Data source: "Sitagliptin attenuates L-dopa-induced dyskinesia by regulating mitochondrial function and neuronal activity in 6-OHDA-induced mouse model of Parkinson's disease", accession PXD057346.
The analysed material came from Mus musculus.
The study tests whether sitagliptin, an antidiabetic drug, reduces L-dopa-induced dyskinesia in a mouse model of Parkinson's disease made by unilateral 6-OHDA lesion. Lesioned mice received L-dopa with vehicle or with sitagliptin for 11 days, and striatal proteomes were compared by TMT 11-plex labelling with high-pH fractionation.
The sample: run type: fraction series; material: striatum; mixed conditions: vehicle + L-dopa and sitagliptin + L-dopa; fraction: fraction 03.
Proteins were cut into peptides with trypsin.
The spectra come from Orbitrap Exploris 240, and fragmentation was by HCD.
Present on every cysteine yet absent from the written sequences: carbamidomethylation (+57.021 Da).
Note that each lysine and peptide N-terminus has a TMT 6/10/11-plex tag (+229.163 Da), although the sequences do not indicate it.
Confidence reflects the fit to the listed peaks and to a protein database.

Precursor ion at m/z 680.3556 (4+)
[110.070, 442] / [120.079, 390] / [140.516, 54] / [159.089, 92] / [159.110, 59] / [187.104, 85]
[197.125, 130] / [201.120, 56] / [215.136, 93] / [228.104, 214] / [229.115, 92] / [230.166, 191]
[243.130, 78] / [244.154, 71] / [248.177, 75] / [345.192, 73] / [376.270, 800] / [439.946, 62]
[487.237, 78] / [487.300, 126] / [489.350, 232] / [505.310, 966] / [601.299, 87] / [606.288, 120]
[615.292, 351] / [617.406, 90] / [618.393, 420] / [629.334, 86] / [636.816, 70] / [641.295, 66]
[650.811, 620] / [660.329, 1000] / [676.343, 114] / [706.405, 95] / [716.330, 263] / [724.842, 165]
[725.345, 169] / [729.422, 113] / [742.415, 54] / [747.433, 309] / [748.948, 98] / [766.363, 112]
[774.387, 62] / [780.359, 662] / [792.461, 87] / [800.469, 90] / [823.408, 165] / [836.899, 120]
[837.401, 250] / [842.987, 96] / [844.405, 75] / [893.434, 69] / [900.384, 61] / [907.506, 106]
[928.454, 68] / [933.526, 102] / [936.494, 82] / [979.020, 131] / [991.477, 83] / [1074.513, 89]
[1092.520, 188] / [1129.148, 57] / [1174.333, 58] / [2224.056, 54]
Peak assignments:
b(4)	660.329
y(2)	505.310
y(1)	376.270
b(12)^2+	780.359
b(10)^2+	650.811
imm. H	110.070
y(3)	618.393
imm. F	120.079
b(9)^2+	615.292
y(4)	747.433
b(11)^2+	716.330
tag ion	230.166
b(8)	1092.520
y(2)-18	487.300
b(13)^2+	836.899
b(9)-18^2+	606.288
y(4)-18	729.422
y(6)	933.526
internal EI-28	215.136
internal LD	229.115
b(8)-18	1074.513
internal SV	187.104
b(7)	991.477
internal EI	243.130
b(6)	844.405
b(1)	345.192
y(2)-18^2+	244.154
b(14)^2+	893.434
internal PSFTHA	641.295
internal SV-28	159.110
internal SL	201.120
Possible sequences: {"DSLDPSFTHAMQLLSVEIEK": "99%"}
Modified residues: only the fixed ones
Precursor mass error: -15.4 ppm
From protein: KH domain-containing, RNA-binding, signal transduction-associated protein 1 (Khdrbs1, Q60749)
Protein's organism: Mus musculus
Precursor neutral mass: 2717.393 Da